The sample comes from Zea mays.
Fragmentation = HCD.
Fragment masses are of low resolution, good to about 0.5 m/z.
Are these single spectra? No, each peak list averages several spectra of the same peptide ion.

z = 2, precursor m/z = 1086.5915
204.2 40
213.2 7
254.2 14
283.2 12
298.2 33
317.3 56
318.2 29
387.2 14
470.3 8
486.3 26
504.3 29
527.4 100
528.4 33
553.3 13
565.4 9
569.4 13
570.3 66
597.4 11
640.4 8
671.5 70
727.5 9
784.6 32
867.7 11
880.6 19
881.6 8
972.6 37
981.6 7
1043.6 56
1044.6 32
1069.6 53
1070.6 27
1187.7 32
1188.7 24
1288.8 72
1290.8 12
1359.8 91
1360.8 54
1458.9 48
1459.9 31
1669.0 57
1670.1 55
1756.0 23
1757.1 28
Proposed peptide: DTTVSPIVATNTSTLGSPILGK
Estimated confidence: secure
Other contenders: n/a
Mods: none; Molecular formula: C94H162N24O34; Theoretical neutral mass: 2171.1685 Da; Intensity explained: 70%
Interpreted peaks: y_2 (204.2), y_3 (317.3), y_5 (527.4), y_7 (671.5), y_8 (784.6), y_10 (972.6), y_12 (1187.7), y_13 (1288.8), y_14 (1359.8), y_15 (1458.9), y_17 (1669.0), y_18 (1756.0), b_3 (318.2), b_5 (504.3), y_6-NH3 (597.4), y_9-H2O (867.7), b_5-H2O (486.3), y_5 isotope (528.4), y_12 isotope (1188.7), y_14 isotope (1360.8), y_15 isotope (1459.9), y_17 isotope (1670.1), y_18 isotope (1757.1)